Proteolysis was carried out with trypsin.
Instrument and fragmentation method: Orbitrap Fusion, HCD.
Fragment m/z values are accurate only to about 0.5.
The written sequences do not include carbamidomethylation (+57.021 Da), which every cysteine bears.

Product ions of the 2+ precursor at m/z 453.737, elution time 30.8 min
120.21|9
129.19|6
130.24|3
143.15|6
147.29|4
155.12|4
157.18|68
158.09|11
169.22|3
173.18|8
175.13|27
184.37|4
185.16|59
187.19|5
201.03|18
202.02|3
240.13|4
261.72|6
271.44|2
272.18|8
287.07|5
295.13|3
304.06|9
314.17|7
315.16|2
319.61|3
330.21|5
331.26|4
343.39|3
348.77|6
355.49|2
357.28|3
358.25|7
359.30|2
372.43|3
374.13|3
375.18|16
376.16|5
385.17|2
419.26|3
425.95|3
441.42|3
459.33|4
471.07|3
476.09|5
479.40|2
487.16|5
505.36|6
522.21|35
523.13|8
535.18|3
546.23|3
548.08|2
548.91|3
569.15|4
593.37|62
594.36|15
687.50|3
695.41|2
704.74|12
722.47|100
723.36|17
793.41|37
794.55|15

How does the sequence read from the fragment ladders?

Since the precursor at m/z 453.737 has charge 2+, its neutral mass is 905.459 Da.

y-ion series, C-terminus onward, starting at 19.018 (water plus a proton):
y1 175.13: +156.11 = R
y2 304.06: +128.93 = E
y3 375.18: +71.12 = A
y4 522.21: +147.03 = F
y5 593.37: +71.16 = A
y6 722.47: +129.10 = E
y7 793.41: +70.94 = A
Last y -> MH+ (whole peptide): 113.06 = L/I

Take a proton (1.007) as the start and read the b series from the N-terminus:
b2 185.16: +184.15 = a gap (could be A + L/I, or P + S, in either order)
b3 314.17: +129.01 = E
b4 385.17: +71.00 = A

The assignment is IAEAFAER, and calculation gives its mass as 905.461 Da. The masses do not tell L from I, so that choice is not read from the ladders.

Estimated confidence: almost certain, 99%
Fragment annotation: {"120.21": "imm(F)", "157.18": "a2", "175.13": "y1", "185.16": "b2", "304.06": "y2", "314.17": "b3", "375.18": "y3", "376.16": "y3 iso1", "385.17": "b4", "522.21": "y4", "523.13": "y4 iso1", "593.37": "y5", "594.36": "y5 iso1", "722.47": "y6", "723.36": "y6 iso1", "793.41": "y7", "794.55": "y7 iso1"}